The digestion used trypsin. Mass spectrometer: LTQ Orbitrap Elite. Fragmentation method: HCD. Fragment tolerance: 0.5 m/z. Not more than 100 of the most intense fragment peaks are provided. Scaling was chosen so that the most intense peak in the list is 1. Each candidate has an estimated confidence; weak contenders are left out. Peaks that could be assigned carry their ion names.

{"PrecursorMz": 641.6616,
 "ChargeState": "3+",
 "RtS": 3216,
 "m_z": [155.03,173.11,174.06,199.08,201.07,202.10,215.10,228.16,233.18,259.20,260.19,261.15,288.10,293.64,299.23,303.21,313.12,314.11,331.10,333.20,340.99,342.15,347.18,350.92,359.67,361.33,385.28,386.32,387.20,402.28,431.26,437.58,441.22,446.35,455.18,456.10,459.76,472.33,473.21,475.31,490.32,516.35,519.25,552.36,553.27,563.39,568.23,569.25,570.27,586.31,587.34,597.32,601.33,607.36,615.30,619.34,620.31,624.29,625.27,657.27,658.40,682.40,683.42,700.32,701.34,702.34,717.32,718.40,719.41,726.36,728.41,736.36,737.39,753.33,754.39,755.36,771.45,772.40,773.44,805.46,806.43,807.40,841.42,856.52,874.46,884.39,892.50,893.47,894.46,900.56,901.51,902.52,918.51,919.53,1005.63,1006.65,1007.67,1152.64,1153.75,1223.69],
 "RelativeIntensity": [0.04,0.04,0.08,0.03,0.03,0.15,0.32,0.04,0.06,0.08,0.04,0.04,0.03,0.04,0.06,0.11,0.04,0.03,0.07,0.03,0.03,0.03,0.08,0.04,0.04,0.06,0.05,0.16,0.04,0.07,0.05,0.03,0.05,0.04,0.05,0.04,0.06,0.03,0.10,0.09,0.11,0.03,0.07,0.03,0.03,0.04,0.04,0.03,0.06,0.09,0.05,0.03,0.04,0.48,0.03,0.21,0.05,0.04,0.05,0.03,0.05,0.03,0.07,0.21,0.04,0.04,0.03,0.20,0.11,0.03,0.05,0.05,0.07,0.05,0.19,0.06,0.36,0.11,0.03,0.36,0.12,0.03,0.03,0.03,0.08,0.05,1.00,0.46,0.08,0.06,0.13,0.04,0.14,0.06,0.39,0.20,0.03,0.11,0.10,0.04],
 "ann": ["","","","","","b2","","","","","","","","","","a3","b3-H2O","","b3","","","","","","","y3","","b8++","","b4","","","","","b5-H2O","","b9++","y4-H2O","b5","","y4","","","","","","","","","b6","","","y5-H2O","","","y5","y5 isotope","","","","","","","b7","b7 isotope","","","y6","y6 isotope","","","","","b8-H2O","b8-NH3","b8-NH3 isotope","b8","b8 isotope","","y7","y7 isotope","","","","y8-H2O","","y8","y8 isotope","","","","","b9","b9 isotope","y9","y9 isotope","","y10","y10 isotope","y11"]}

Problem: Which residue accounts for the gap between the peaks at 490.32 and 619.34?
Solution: The separation is 129.02, consistent with glutamate (E) at residue mass 129.04.

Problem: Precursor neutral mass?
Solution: Neutral mass: 1921.963 Da; formula: (m/z − 1.00728) × 3.

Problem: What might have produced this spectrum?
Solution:
- NSEAALNAFISSVEETLK [0.99]